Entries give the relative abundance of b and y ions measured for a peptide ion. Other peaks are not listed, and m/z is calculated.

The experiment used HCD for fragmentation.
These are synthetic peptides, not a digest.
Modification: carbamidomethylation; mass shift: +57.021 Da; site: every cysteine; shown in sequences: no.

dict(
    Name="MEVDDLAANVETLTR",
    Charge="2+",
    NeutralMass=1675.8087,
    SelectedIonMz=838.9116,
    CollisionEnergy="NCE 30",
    mzs=np.array([974.5266, 903.4894, 261.0904, 832.4523, 1317.6644, 1087.6106, 619.3409, 1202.6376, 1416.7329, 360.1588, 718.4094, 490.2984, 590.2126, 475.1857, 276.1666, 175.1190, 389.2507, 703.2967, 774.3339, 845.3710, 1058.4823, 1545.7755, 959.4139]),
    intensities=np.array([100, 81, 72, 41, 37, 24, 21, 21, 18, 15, 15, 14, 14, 10, 7, 6, 5, 5, 4, 3, 2, 2, 1]),
    assignment=["y9", "y8", "b2", "y7", "y12", "y10", "y5", "y11", "y13", "b3", "y6", "y4", "b5", "b4", "y2", "y1", "y3", "b6", "b7", "b8", "b10", "y14", "b9"]
)

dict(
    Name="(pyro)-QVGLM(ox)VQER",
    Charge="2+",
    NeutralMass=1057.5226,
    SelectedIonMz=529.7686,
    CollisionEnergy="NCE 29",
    mzs=np.array([531.2885, 678.3239, 432.2201, 381.2133, 528.2487, 304.1616, 339.6656, 175.1190, 424.7184, 848.4294, 396.2076, 211.1077, 627.3171, 791.4080, 268.1292]),
    intensities=np.array([100, 93, 69, 52, 46, 21, 21, 17, 10, 10, 9, 6, 4, 3, 2]),
    assignment=["y4", "y5", "y3", "b4", "b5", "y2", "y5++", "y1", "y7++", "y7", "y6++", "b2", "b6", "y6", "b3"]
)

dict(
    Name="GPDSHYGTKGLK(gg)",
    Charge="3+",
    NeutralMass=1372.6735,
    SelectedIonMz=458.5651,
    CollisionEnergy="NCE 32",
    mzs=np.array([660.4039, 155.0815, 494.1994, 658.8333, 261.1557, 374.2398, 270.1085, 610.3069, 717.4254, 880.4887, 657.2627, 509.2774, 557.2698, 500.7278, 552.7935, 1113.5323, 329.1350, 357.1405, 472.2170, 815.3318, 943.4268, 431.2613, 1000.4483, 559.3562, 247.6033, 714.2842, 330.7056, 216.1343]),
    intensities=np.array([100, 62, 43, 41, 34, 34, 31, 28, 25, 22, 21, 20, 19, 16, 13, 13, 11, 11, 11, 11, 9, 8, 8, 7, 6, 6, 4, 2]),
    assignment=["y5", "b2", "b5", "y11++", "y1", "y2", "b3", "y10++", "y6", "y7", "b6", "y8++", "b11++", "b10++", "y9++", "b11", "b6++", "b4", "b9++", "b8", "b9", "y3", "b10", "y4", "b5++", "b7", "y5++", "y3++"]
)

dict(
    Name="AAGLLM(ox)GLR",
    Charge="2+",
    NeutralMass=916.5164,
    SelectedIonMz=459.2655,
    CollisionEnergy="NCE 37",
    mzs=np.array([605.3439, 143.0815, 200.1030, 492.2599, 345.2245, 775.4495, 175.1190, 303.1756, 718.4280, 313.1870, 846.4866, 359.7177, 288.2030]),
    intensities=np.array([100, 95, 93, 86, 67, 53, 42, 26, 12, 9, 9, 7, 2]),
    assignment=["y5", "b2", "b3", "y4", "y3", "y7", "y1", "y5++", "y6", "b4", "y8", "y6++", "y2"]
)

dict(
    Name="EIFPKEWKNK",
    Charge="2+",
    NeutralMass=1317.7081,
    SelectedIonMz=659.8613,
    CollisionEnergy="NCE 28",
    mzs=np.array([538.7980, 929.5203, 243.1339, 465.2638, 261.1557, 1076.5887, 575.3300, 704.3726, 390.2024, 529.7871, 595.3400, 147.1128, 586.8086, 832.4676, 1058.5669, 389.2507, 744.3926, 416.7374, 1172.6099, 615.3501]),
    intensities=np.array([100, 93, 71, 52, 30, 24, 14, 12, 11, 11, 11, 10, 10, 8, 8, 6, 6, 5, 3, 1]),
    assignment=["y8++", "y7", "b2", "y7++", "y2", "y8", "y4", "y5", "b3", "b8++", "y9++", "y1", "b9++", "y6", "b8", "y3", "b6", "y6++", "b9", "b5"]
)

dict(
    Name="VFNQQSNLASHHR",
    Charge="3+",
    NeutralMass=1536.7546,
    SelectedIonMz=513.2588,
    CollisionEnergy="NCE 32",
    mzs=np.array([646.3162, 607.3059, 536.2688, 921.4650, 719.8503, 312.1779, 247.1441, 449.2368, 461.2361, 175.1190, 1049.5236, 589.2947, 834.4329, 525.2654, 304.1566, 360.6986, 361.1870, 417.7201]),
    intensities=np.array([100, 67, 58, 56, 48, 34, 33, 33, 31, 30, 30, 26, 24, 19, 7, 5, 5, 5]),
    assignment=["y11++", "y5", "y4", "y8", "y12++", "y2", "b2", "y3", "y8++", "y1", "y9", "y10++", "y7", "y9++", "y5++", "y6++", "b3", "y7++"]
)

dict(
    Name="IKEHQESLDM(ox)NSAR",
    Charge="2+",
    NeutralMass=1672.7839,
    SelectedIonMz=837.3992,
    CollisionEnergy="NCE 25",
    mzs=np.array([652.2884, 716.8097, 1080.5320, 594.2664, 1166.5106, 909.4095, 780.8572, 508.2878, 1038.4520, 765.3890, 636.3464, 1303.5696, 852.4210, 371.2289, 1432.6122, 709.2933, 822.3774, 965.5051, 1499.6794, 242.1863]),
    intensities=np.array([100, 81, 56, 50, 46, 43, 41, 39, 35, 31, 29, 20, 18, 16, 15, 14, 12, 12, 11, 10]),
    assignment=["y11++", "y12++", "b9", "y5", "y10", "y8", "y13++", "b4", "y9", "b6", "b5", "y11", "b7", "b3", "y12", "y6", "y7", "b8", "b13", "b2"]
)

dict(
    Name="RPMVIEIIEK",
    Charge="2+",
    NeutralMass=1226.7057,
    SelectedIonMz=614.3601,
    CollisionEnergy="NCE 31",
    mzs=np.array([839.4808, 726.3967, 952.5648, 1081.6074, 276.1554, 147.1128, 389.2395, 502.3235, 363.7020, 420.2440, 597.3541, 1071.6118, 484.2701, 476.7860, 536.3096, 631.3661, 254.1611, 744.4502, 299.1807, 385.2016, 541.3074, 974.5591]),
    intensities=np.array([100, 87, 76, 58, 52, 46, 21, 14, 13, 12, 10, 9, 5, 4, 3, 3, 2, 2, 1, 1, 1, 1]),
    assignment=["b7", "b6", "b8", "b9", "y2", "y1", "y3", "y4", "b6++", "b7++", "b5", "y9", "b4", "b8++", "y9++", "y5", "b2", "y6", "b5++", "b3", "b9++", "y8"]
)